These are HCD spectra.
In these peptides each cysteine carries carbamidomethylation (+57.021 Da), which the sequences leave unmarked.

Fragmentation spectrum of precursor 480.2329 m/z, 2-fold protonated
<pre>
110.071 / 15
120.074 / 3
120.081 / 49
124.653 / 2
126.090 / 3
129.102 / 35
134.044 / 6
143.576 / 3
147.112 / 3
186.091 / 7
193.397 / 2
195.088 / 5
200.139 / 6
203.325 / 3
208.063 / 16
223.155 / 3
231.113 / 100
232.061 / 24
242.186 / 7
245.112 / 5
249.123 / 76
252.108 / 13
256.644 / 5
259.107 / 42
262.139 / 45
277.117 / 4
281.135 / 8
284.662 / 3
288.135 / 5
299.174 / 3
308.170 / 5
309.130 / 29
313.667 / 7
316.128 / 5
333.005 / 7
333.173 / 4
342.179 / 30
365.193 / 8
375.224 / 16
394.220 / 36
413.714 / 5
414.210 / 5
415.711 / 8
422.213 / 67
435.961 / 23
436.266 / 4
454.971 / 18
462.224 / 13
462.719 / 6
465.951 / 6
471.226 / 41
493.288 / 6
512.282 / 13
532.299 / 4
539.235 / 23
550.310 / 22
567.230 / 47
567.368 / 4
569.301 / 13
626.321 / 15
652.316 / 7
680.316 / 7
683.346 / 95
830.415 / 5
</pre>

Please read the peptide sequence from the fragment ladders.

A neutral mass of 958.451 Da follows from the precursor at m/z 480.2329 with charge 2+.

y ladder, read from the C-terminal end, beginning with water plus a proton (19.018):
y1 134.044: +115.026 = D
y2 262.139: +128.095 = K
y3 375.224: +113.085 = L/I
y4 512.282: +137.058 = H
y5 569.301: +57.019 = G
y6 626.321: +57.020 = G
y7 683.346: +57.025 = G
y8 830.415: +147.069 = F
Intact peptide (MH+) less the final y ion: 129.04 = E

The peptide EFGGGHIKD is the match, with a theoretical mass of 958.451 Da. Note that the steps do not separate L from I.

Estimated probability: 99%
Peak assignments:
- 110.071: imm(H)
- 120.081: imm(F)
- 134.044: y1
- 195.088: internal GH
- 242.186: internal IK
- 245.112: y2-NH3
- 249.123: a2
- 252.108: internal GGH
- 256.644: y4^2
- 259.107: b2-H2O
- 262.139: y2
- 277.117: b2
- 308.170: internal GHI
- 309.130: internal GGGH
- 313.667: y6^2
- 316.128: b3-H2O
- 333.173: y7-H2O^2
- 342.179: y7^2
- 365.193: internal GGHI
- 375.224: y3
- 413.714: b8^2
- 415.711: y8^2
- 436.266: internal GHIK
- 471.226: precursor-H2O^2
- 512.282: y4
- 567.230: b6-H2O
- 569.301: y5
- 626.321: y6
- 680.316: b7-H2O
- 683.346: y7
- 830.415: y8